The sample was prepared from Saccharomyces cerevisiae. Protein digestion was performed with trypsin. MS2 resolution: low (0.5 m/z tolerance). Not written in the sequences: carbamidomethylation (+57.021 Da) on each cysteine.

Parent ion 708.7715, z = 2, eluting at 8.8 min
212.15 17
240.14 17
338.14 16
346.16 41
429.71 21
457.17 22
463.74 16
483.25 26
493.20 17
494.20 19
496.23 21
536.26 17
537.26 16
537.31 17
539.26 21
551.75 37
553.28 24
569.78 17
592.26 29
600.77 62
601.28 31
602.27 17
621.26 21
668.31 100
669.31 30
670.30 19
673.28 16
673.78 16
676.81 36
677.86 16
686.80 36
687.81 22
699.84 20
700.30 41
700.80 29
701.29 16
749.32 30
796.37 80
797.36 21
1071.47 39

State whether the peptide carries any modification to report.
Yep: oxidation on M4.

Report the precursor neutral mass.
Computed: 1415.528 Da. Method: (m/z − 1.00728) × 2.

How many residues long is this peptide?
It has 11 residues.

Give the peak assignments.
553.28: y4, 668.31: y5, 796.37: y6, 1071.47: y8, 600.77: y9++, 346.16: b3, 493.20: b4, 621.26: b5, 749.32: b6, 536.26: y8++ or y4-NH3, 699.84: precursor-H2O++, 669.31: y5 isotope, 797.36: y6 isotope

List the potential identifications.
SEEM(+15.99)QQDAHYY 0.99

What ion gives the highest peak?
m/z 668.31, ion y5, the last 5 residues (DAHYY), charge 1+.

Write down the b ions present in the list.
b3, b4, b5 and b6.

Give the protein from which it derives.
Uncharacterized protein YER121W (YER121W, P40076), residues 18 to 28.

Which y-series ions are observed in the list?
y4, y5, y6, y8 and y9.